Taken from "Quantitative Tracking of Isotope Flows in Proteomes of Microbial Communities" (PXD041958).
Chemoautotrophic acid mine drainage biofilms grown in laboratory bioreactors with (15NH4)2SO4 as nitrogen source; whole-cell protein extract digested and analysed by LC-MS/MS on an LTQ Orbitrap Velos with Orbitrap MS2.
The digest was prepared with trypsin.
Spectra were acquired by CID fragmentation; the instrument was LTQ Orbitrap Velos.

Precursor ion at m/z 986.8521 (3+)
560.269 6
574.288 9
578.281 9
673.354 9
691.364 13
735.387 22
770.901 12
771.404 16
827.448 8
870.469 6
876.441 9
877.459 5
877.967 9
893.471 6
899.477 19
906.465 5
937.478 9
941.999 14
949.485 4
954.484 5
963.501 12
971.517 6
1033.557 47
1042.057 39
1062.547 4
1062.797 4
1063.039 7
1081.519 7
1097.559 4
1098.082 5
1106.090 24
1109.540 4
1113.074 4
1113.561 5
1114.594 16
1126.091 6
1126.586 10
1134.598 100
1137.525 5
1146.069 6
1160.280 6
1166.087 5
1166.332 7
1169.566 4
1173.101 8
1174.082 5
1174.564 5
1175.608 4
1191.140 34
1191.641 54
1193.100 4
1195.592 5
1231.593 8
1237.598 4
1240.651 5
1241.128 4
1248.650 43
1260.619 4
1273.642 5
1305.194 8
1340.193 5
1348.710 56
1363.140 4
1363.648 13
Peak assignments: 1134.598 (y21++), 1348.710 (y25++), 1191.641 (y22++ isotope), 1033.557 (y9), 1248.650 (y23++), 1042.057 (y19++), 1191.140 (y22++), 1106.090 (y20++), 735.387 (y13++), 899.477 (y25+++), 771.404 (y14++ isotope), 941.999 (y17++), 691.364 (b6), 963.501 (b18++), 770.901 (y14++), 1126.586 (y21-NH3++ isotope), 877.967 (y16++), 876.441 (b8), 673.354 (b6-H2O), 578.281 (b5), 1305.194 (y24++), 827.448 (y15++), 560.269 (b5-H2O), 870.469 (y24+++), 1126.091 (y21-NH3++), 971.517 (b9-H2O), 1340.193 (y25-NH3++)
Match: YVSLDLGQLSQTLAGQ(deam)HIPETIEAFVK
Estimated confidence: 0.90
Mods: deamidation on Q16 | Bond coverage: 13 of 26 | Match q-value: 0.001 | Precursor neutral mass: 2957.534 Da | Order not shown by the fragments: Y1-V2, L9-S10, G15-I18, P19-K27